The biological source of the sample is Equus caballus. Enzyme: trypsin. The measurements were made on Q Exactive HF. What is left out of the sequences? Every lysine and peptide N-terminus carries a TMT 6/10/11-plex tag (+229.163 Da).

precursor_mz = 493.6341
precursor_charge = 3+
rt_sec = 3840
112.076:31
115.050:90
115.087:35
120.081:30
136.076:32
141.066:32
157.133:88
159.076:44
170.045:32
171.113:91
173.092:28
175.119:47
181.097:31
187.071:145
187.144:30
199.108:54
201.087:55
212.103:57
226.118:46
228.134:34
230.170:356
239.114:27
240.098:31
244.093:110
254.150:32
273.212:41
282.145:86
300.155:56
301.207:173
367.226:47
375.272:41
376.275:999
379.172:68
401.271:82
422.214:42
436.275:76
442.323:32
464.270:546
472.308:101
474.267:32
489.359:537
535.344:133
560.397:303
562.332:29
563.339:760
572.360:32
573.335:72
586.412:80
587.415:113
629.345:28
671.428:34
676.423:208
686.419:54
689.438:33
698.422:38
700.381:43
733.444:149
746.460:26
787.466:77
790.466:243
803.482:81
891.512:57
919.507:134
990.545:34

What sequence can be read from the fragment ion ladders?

The precursor, m/z 493.6341 with charge state 3+, has neutral mass 1477.880 Da.

y ions read from the C-terminal end; the starting point is water plus a proton (19.018):
y1 376.275: +357.257 = K(+229.16)
y2 489.359: +113.084 = L/I
y3 560.397: +71.038 = A
y4 689.438: +129.041 = E
y5 746.460: +57.022 = G
y6 803.482: +57.022 = G
MH+ - last y ion: 675.41 = a stretch of undetermined residues

In the b series, reading runs from the N-terminus and begins at a proton (1.007):
b1 301.207: +300.200 = A with the terminal +229.16
b2 464.270: +163.063 = Y
b3 563.339: +99.069 = V
b4 676.423: +113.084 = L/I
b5 733.444: +57.021 = G
b6 790.466: +57.022 = G
b7 919.507: +129.041 = E
b8 990.545: +71.038 = A
Taking water and the last b ion from MH+ leaves 470.33 = a gap (could be K(+229.16) + L/I, in either order)

Match = AYVLGGEALK, mass (calc.) = 1477.891 Da. Telling L from I takes more than these masses.

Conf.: 99%
Annotated peaks:
- 115.050: GG internal
- 136.076: immonium Y
- 159.076: GE-CO internal
- 171.113: LG internal
- 173.092: EA-CO internal
- 187.071: GE internal
- 201.087: EA internal
- 228.134: LGG internal
- 230.170: whole tag
- 244.093: GGE internal
- 273.212: a1
- 301.207: b1
- 376.275: y1
- 436.275: a2
- 464.270: b2
- 489.359: y2
- 535.344: a3
- 560.397: y3
- 563.339: b3
- 671.428: y4-H2O
- 676.423: b4
- 689.438: y4
- 733.444: b5
- 746.460: y5
- 790.466: b6
- 803.482: y6
- 891.512: a7
- 919.507: b7
- 990.545: b8